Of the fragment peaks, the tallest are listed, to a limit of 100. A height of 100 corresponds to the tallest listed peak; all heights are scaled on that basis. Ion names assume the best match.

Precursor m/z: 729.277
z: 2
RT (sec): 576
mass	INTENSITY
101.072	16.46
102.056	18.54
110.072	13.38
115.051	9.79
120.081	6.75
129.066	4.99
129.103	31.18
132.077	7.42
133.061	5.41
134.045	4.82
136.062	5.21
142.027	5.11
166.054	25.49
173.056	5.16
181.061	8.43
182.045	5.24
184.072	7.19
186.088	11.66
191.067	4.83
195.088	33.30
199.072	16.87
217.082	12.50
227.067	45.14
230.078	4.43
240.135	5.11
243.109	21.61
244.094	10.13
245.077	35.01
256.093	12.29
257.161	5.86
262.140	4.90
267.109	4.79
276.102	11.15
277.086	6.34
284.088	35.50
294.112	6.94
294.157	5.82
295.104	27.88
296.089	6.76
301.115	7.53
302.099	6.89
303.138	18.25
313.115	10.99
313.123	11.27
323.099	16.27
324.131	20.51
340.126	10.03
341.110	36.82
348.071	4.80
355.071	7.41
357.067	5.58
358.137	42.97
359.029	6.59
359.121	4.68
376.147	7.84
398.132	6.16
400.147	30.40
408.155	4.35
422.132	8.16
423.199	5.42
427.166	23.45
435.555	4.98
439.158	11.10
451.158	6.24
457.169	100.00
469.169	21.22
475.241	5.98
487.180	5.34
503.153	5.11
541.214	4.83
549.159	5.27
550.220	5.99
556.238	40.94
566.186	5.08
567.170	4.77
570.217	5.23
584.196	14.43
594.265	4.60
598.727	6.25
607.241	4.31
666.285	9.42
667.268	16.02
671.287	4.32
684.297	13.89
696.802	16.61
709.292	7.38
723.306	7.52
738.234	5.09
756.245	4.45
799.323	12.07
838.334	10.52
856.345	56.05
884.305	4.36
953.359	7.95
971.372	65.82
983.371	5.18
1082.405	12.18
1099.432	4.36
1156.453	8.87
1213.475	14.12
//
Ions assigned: 134.045 (y1 +D), 400.147 (y3 +HE), 457.169 (y4 +G), 556.238 (y5 +V), 684.297 (y6 +Q), 799.323 (y7 +D), 856.345 (y8 +G), 971.372 (y9 +D), 1099.432 (y10 +Q), 550.220 (y10++), 1156.453 (y11 +G), 1213.475 (y12 +G), 607.241 (y12++), 245.077 (b2 +ED), 302.099 (b3 +G), 359.121 (b4 +G), 487.180 (b5 +Q), 439.158 (y4-H2O), 666.285 (y6-H2O), 667.268 (y6-NH3), 838.334 (y8-H2O), 953.359 (y9-H2O), 1082.405 (y10-NH3), 541.214 (y10-H2O++), 570.217 (y11-NH3++), 598.727 (y12-NH3++), 227.067 (b2-H2O), 284.088 (b3-H2O), 341.110 (b4-H2O), 469.169 (b5-H2O), 584.196 (b6-H2O), 756.245 (b8-H2O), 884.305 (b9-H2O), 983.371 (b10-H2O), 102.056 (a1), 217.082 (a2), 115.051 (int GG), 173.056 (int DG), 186.088 (int GQ), 195.088 (int GH), 230.078 (int DGG), 243.109 (int GGQ), 244.094 (int QD), 267.109 (int HE), 294.157 (int VGH), 301.115 (int GQD), 324.131 (int GHE), 358.137 (int DGGQ), 423.199 (int VGHE), 101.072 (immonium Q), 110.072 (immonium H)
Sequences that fit:
#1 EDGGQDGDQVGHED (very strong, 99%)
Chemical formula: C55H80N18O29
Intensity explained: 67%
Bonds covered: 11 of 13
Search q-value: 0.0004
Species: Mus musculus

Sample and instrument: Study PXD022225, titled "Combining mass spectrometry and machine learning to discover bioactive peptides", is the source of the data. The analysed material came from Mus musculus. Sample details: material: brain; strain: C57BL/KS; genotype: Lepr db/+; health: lean control; time: age 15 weeks. The samples were not digested with a protease. Tandem mass spectra were obtained by HCD.